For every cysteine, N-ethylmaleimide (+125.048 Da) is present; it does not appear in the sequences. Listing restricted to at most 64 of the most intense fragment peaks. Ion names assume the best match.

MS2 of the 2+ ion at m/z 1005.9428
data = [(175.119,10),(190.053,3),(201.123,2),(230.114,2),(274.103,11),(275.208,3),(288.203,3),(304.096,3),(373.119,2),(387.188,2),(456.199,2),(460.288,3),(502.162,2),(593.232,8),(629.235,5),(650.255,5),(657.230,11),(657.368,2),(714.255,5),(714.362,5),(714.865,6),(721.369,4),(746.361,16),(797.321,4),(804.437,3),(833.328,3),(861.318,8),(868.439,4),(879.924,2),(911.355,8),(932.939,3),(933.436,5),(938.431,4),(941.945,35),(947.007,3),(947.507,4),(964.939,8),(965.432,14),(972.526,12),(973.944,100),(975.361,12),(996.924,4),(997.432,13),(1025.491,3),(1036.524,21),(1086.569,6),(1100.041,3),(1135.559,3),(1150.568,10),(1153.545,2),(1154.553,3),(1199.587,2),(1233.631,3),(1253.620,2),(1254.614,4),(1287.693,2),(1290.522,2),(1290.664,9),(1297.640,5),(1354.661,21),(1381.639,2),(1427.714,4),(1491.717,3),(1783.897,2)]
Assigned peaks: precursor-CH4SO^2 at 973.944, y12 at 1354.661, y9 at 1036.524, y13^2 at 746.361, precursor-NH3^2 at 997.432, b8 at 975.361, y9-CH4SO at 972.526, b5 at 657.230, y1 at 175.119, y10 at 1150.568, y12-CH4SO at 1290.664, b5-CH4SO at 593.232, b7 at 861.318, y10-CH4SO at 1086.569, y13-CH4SO^2 iso1 at 714.865, y13-CH4SO^2 at 714.362, b6 at 714.255, y11 at 1297.640, a5 at 629.235, b6-CH4SO at 650.255, b7-CH4SO at 797.321, y7 at 868.439, y13-CH4SO at 1427.714, y6 at 721.369, b2 at 304.096, y11-CH4SO at 1233.631, b1 at 190.053, y13 at 1491.717, y7-CH4SO at 804.437, a7 at 833.328, y4 at 460.288, y2 at 288.203, b4-H2O at 502.162, y6-CH4SO at 657.368, b3-H2O at 373.119, b11 at 1290.522, internal HGFN at 456.199
Sequence: (+42.01)-M(+15.99)NSEHGFNPAFNM(+15.99)ATIR
Match confidence: very strong
Runners-up: none
Modifications: acetylation on the N-terminus, oxidation on M1 and oxidation on M13
Calculated monoisotopic mass: 2009.8724 Da
Precursor mass error: -0.7 ppm
Matched intensity: 71%
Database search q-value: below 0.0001
From protein: AP-1 complex subunit gamma (AP-1gamma, Q86B59)
Position in protein: 1-17

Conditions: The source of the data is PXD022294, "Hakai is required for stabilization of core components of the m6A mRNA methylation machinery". This one is from Drosophila melanogaster. The study asks how the E3 ubiquitin ligase Hakai contributes to the m6A mRNA methyltransferase complex in Drosophila S2R+ cells. Proteome analyses compared Hakai-depleted cells with lacZ dsRNA control cells using SILAC forward and reverse label swaps, and label-free proteomes were acquired for control knockdowns. Sample conditions: strain: S2R+; material: cells; genotype: control knockdown (lacZ dsRNA). Proteins were proteolysed with trypsin. Instrument: Q Exactive Plus (fragmentation by HCD).